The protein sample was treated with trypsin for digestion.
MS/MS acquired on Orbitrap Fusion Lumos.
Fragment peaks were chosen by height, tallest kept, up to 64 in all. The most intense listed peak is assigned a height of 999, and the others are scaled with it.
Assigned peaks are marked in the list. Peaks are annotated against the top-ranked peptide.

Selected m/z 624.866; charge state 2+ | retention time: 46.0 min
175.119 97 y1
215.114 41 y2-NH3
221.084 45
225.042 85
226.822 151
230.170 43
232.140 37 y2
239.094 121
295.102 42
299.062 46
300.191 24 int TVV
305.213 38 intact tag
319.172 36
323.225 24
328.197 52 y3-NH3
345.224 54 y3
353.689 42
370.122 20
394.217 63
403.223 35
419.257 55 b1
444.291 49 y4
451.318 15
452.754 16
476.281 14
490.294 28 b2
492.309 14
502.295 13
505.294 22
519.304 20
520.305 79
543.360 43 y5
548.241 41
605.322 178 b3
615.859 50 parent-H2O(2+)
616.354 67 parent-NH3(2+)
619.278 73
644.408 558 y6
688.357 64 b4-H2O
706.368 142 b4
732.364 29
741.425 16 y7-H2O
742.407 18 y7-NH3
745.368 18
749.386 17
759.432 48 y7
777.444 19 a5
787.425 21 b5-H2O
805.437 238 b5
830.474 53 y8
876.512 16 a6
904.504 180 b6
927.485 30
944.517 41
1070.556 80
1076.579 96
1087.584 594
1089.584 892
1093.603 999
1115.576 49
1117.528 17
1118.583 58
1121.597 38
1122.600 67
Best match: (tmtpro)-NADTVVIGR
Reliability: near certain
Mods: a TMTpro tag on the N-terminus
Elemental formula: C47[13C]7H94N14[15N]2O17
Calculated mass: 1247.7158 Da
Cleavages seen: 8 of 8
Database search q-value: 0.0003